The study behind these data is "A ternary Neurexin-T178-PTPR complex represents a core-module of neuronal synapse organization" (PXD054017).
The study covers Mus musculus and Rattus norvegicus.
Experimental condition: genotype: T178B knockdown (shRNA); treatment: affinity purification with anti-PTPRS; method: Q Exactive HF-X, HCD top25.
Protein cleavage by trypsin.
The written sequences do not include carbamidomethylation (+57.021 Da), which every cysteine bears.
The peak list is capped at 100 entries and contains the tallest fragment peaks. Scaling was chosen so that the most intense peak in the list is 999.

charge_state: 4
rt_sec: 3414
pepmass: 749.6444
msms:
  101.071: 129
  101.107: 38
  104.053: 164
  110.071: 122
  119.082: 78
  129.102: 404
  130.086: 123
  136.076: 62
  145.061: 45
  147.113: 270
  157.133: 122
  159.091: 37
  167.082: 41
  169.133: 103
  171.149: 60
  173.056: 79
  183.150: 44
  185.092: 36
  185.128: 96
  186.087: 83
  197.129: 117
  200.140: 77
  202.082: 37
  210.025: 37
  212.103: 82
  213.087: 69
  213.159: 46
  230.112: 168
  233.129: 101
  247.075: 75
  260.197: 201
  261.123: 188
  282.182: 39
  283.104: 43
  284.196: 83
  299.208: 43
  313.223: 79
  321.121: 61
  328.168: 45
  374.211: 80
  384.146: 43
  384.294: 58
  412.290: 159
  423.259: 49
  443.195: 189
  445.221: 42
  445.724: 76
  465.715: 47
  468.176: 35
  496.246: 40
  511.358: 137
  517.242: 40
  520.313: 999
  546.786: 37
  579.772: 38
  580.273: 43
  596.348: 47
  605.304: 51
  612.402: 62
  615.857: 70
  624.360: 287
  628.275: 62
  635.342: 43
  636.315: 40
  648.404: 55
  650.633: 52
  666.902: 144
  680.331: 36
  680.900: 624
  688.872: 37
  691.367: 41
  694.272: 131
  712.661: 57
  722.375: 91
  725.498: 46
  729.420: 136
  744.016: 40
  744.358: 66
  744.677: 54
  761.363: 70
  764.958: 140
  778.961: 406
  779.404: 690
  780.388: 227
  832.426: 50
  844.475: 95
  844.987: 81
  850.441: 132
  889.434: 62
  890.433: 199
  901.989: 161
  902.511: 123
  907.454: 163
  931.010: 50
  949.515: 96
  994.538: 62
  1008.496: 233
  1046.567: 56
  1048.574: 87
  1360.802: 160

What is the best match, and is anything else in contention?
- KALVVTIQEAHGLPVMDGQTQGSDPYIK (prob. 99%)

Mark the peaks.
147.113 y1
260.197 y2
423.259 y3
520.313 y4
635.342 y5
722.375 y6
779.404 y7
907.454 y8
1008.496 y9
200.140 b2
313.223 b3
412.290 b4
511.358 b5
612.402 b6
725.498 b7
624.360 b12++
1360.802 b13
680.900 b13++
729.420 b14++
778.961 b15++
844.475 b16++
901.989 b17++
994.538 b19++
129.102 y1-H2O
130.086 y1-NH3
889.434 y8-H2O
890.433 y8-NH3
445.221 y8-H2O++
445.724 y8-NH3++
496.246 y9-NH3++
615.857 b12-NH3++
101.107 a1
384.294 a4
145.061 GS internal
157.133 AL-CO internal
169.133 PV-CO internal
173.056 DG internal
185.092 DP-CO internal
185.128 AL internal
186.087 GQ internal
197.129 PV internal
212.103 QT-H2O internal
213.087 DP internal
213.159 LV internal
230.112 QT internal
233.129 PY-CO internal
247.075 MD internal
261.123 PY internal
284.196 ALV internal
328.168 PVM internal
443.195 PVMD internal
628.275 PVMDGQ internal
101.071 imm Q
104.053 imm M
110.071 imm H
136.076 imm Y

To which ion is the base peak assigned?
m/z 520.313 is due to y4, that is, the last 4 residues (PYIK), charge 1+.

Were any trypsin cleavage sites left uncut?
1, C-terminal to K1.